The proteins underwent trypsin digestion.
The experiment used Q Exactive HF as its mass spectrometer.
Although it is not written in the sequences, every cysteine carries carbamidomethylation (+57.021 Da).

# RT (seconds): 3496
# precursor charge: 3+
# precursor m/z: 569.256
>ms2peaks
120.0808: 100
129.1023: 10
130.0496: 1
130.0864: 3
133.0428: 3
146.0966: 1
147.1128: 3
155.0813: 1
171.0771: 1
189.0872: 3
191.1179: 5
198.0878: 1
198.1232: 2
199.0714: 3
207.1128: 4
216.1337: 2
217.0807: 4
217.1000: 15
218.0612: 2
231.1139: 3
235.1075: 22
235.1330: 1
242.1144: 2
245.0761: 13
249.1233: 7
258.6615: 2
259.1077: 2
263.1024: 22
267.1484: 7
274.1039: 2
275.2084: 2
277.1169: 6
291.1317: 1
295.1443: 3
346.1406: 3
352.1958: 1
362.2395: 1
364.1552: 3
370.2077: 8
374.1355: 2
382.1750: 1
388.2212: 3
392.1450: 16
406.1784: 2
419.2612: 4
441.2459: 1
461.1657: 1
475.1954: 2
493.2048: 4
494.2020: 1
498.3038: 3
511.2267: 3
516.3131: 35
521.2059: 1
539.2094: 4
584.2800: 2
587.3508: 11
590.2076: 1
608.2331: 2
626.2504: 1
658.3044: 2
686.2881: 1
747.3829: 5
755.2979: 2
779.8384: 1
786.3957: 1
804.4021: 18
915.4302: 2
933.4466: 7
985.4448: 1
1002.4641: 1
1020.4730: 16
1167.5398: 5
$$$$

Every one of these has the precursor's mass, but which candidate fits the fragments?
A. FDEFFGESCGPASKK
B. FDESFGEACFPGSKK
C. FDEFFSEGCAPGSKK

It's C: FDEFFSEGCAPGSKK.

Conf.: 0.99
Peak labels: 147.1128 y1; 275.2084 y2; 362.2395 y3; 419.2612 y4; 516.3131 y5; 258.6615 y5^2; 587.3508 y6; 747.3829 y7; 804.4021 y8; 933.4466 y9; 1020.4730 y10; 1167.5398 y11; 584.2800 y11^2; 779.8384 y14^2; 263.1024 b2; 392.1450 b3; 539.2094 b4; 686.2881 b5; 129.1023 y1-18; 130.0864 y1-17; 498.3038 y5-18; 786.3957 y8-18; 915.4302 y9-18; 1002.4641 y10-18; 374.1355 b3-18; 521.2059 b4-18; 755.2979 b6-18; 235.1075 a2; 364.1552 a3; 155.0813 internal PG; 189.0872 internal SE-28; 198.1232 internal SK-18; 199.0714 internal SE-18; 216.1337 internal SK; 217.0807 internal SE; 218.0612 internal GC; 242.1144 internal PGS; 245.0761 internal DE; 249.1233 internal EF-28; 259.1077 internal EF-18; 267.1484 internal FF-28; 274.1039 internal SEG; 277.1169 internal EF; 295.1443 internal FF; 370.2077 internal PGSK; 382.1750 internal FFS; 120.0808 imm F; 133.0428 imm C(cam)